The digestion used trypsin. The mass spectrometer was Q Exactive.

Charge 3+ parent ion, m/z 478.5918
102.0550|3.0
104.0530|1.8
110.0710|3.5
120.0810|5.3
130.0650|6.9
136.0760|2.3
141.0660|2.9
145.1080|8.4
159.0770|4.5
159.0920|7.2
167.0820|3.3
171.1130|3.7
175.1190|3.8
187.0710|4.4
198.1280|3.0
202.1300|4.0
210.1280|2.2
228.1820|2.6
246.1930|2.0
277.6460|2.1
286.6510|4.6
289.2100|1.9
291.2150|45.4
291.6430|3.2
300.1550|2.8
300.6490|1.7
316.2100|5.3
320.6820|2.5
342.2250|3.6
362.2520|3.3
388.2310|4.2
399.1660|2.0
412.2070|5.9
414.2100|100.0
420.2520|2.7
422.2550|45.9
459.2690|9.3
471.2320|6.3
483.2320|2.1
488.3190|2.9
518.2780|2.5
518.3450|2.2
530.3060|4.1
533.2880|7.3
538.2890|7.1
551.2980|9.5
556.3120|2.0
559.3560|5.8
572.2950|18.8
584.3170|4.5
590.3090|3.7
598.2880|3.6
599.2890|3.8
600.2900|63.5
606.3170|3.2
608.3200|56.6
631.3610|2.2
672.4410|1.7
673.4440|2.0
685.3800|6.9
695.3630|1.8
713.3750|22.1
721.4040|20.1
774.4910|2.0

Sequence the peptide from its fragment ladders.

The precursor sits at m/z 478.5918 with charge 3+, so the neutral mass is 1432.754 Da.

y series, reading in from the C-terminus, initial value water plus a proton (19.018):
y1 291.2150: +272.1972 = K(+144.10)
y2 422.2550: +131.0400 = M
y3 551.2980: +129.0430 = E
y4 608.3200: +57.0220 = G
y5 721.4040: +113.0840 = L/I
From the end of the y ladder to the whole peptide (MH+): 712.36 = a gap, left open

In the b series, reading runs from the N-terminus and begins at a proton (1.007):
b1 202.1300: +201.1227 = G with the terminal +144.10
b3 414.2100: +212.0800 = a mass that would fit D + P
b4 600.2900: +186.0800 = W
b5 713.3750: +113.0850 = L/I

What the steps support is (itraq4)-G(212.0800 Da)WLLGEMK(itraq4); they leave the rest open. Leu and Ile weigh the same, so both are written L.

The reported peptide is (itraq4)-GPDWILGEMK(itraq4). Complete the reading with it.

PD weighs 212.080, for the gap of 212.0800.
Total: 1432.763 Da calculated, 1432.754 Da from the precursor.

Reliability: fairly confident, 90%
Peaks accounted for:
291.2150 y1+
422.2550 y2+
551.2980 y3+
608.3200 y4+
721.4040 y5+
202.1300 b1+
414.2100 b3+
600.2900 b4+
713.3750 b5+
533.2880 y3-H2O+
590.3090 y4-H2O+
695.3630 b5-H2O+
572.2950 a4+
685.3800 a5+
159.0770 int(GE-CO)
171.1130 int(LG)
187.0710 int(GE)
300.1550 int(LGE)
399.1660 int(PDW)
102.0550 imm. E
104.0530 imm. M
159.0920 imm. W
145.1080 intact tag